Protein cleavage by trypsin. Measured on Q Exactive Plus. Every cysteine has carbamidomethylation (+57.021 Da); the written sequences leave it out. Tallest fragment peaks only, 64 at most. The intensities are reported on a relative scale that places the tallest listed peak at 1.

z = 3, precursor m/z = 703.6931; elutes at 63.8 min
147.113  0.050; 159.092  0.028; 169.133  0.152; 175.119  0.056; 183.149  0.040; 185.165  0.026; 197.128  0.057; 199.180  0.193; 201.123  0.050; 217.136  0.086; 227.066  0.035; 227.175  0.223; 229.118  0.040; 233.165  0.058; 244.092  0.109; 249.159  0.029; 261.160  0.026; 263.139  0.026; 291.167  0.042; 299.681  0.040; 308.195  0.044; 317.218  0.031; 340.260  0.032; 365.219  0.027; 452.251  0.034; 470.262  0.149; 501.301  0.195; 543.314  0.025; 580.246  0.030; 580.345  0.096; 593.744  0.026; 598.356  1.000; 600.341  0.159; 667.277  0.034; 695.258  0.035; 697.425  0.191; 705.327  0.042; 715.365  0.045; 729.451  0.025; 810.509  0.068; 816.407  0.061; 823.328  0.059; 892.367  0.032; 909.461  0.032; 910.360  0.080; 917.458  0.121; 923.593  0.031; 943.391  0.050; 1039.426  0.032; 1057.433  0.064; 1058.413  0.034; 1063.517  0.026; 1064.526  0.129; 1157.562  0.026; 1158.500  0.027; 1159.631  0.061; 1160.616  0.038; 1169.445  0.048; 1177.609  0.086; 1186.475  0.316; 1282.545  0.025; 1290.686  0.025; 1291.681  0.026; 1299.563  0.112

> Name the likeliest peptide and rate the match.
DQAENHQSFEILVPPLGSK, probability 99%

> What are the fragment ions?
* 147.113 = y1
* 169.133 = int. VP-28
* 197.128 = int. VP
* 199.180 = int. IL-28
* 227.066 = b2-17
* 227.175 = int. IL
* 244.092 = b2
* 291.167 = y3
* 299.681 = y6^2+
* 308.195 = int. PPL
* 365.219 = int. PPLG
* 452.251 = int. PPLGS
* 501.301 = y5
* 580.345 = y6-18
* 593.744 = b10^2+
* 598.356 = y6
* 697.425 = y7
* 810.509 = y8
* 823.328 = b7
* 910.360 = b8
* 923.593 = y9
* 1039.426 = b9-18
* 1057.433 = b9
* 1169.445 = b10-17
* 1186.475 = b10
* 1282.545 = b11-17
* 1299.563 = b11